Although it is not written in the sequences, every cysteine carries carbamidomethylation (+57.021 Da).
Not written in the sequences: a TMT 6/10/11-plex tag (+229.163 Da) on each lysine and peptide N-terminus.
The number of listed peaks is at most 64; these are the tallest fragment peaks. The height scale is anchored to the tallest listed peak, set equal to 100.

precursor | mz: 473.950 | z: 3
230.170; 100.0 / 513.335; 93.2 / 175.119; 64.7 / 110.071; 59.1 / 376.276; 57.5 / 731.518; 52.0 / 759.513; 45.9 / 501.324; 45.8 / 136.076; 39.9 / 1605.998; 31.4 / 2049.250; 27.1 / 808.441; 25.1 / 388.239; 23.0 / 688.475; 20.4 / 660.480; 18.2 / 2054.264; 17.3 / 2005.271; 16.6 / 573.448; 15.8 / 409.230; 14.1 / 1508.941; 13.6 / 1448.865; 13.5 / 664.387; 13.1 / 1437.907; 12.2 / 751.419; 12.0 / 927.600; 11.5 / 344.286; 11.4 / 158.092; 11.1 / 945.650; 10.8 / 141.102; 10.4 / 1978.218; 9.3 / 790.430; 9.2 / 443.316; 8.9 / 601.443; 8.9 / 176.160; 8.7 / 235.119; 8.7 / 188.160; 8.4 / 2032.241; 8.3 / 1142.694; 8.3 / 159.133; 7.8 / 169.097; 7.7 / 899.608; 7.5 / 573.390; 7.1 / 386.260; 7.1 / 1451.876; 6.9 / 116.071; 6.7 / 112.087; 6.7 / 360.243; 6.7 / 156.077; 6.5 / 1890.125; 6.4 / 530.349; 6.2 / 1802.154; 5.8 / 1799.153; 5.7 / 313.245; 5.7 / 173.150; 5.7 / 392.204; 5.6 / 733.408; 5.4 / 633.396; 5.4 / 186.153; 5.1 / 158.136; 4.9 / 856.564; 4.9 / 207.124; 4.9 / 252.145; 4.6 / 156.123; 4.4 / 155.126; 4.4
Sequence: SALYSGVHK (confidence 99%)
Formula: C59[13C]8H108N14[15N]2O17 | Calculated monoisotopic mass: 1418.8287 Da | Explained intensity: 44% | Bonds covered: 7 of 8 | From protein: SAM and SH3 domain-containing protein 1 (SASH1, O94885) | Measured neutral mass: 1418.828 Da
Fragment assignments:
230.170; 100.0 <cleaved tag> / 513.335; 93.2 <y2> / 175.119; 64.7 <unassigned> / 110.071; 59.1 <immonium H> / 376.276; 57.5 <y1> / 731.518; 52.0 <unassigned> / 759.513; 45.9 <unassigned> / 501.324; 45.8 <b3> / 136.076; 39.9 <immonium Y> / 1605.998; 31.4 <unassigned> / 2049.250; 27.1 <unassigned> / 808.441; 25.1 <b6> / 388.239; 23.0 <b2> / 688.475; 20.4 <unassigned> / 660.480; 18.2 <unassigned> / 2054.264; 17.3 <unassigned> / 2005.271; 16.6 <unassigned> / 573.448; 15.8 <unassigned> / 409.230; 14.1 <unassigned> / 1508.941; 13.6 <unassigned> / 1448.865; 13.5 <unassigned> / 664.387; 13.1 <b4> / 1437.907; 12.2 <unassigned> / 751.419; 12.0 <b5> / 927.600; 11.5 <unassigned> / 344.286; 11.4 <unassigned> / 158.092; 11.1 <unassigned> / 945.650; 10.8 <unassigned> / 141.102; 10.4 <unassigned> / 1978.218; 9.3 <unassigned> / 790.430; 9.2 <b6-H2O> / 443.316; 8.9 <unassigned> / 601.443; 8.9 <unassigned> / 176.160; 8.7 <unassigned> / 235.119; 8.7 <unassigned> / 188.160; 8.4 <unassigned> / 2032.241; 8.3 <unassigned> / 1142.694; 8.3 <unassigned> / 159.133; 7.8 <unassigned> / 169.097; 7.7 <unassigned> / 899.608; 7.5 <unassigned> / 573.390; 7.1 <unassigned> / 386.260; 7.1 <unassigned> / 1451.876; 6.9 <unassigned> / 116.071; 6.7 <unassigned> / 112.087; 6.7 <unassigned> / 360.243; 6.7 <a2> / 156.077; 6.5 <unassigned> / 1890.125; 6.4 <unassigned> / 530.349; 6.2 <unassigned> / 1802.154; 5.8 <unassigned> / 1799.153; 5.7 <unassigned> / 313.245; 5.7 <unassigned> / 173.150; 5.7 <unassigned> / 392.204; 5.6 <unassigned> / 733.408; 5.4 <b5-H2O> / 633.396; 5.4 <unassigned> / 186.153; 5.1 <unassigned> / 158.136; 4.9 <unassigned> / 856.564; 4.9 <unassigned> / 207.124; 4.9 <unassigned> / 252.145; 4.6 <unassigned> / 156.123; 4.4 <unassigned> / 155.126; 4.4 <unassigned>

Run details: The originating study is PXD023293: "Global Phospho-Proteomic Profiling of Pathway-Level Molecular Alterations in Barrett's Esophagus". The sample originates from Homo sapiens. Experimental condition: material: esophageal biopsy; multiplexed: Barrett's esophagus, paired adjacent normal and non-Barrett's control biopsies. Digested with trypsin. Recorded on Q Exactive HF-X. These are deconvoluted peaks, so an ion of higher charge, the precursor included, can appear at its 1+ m/z.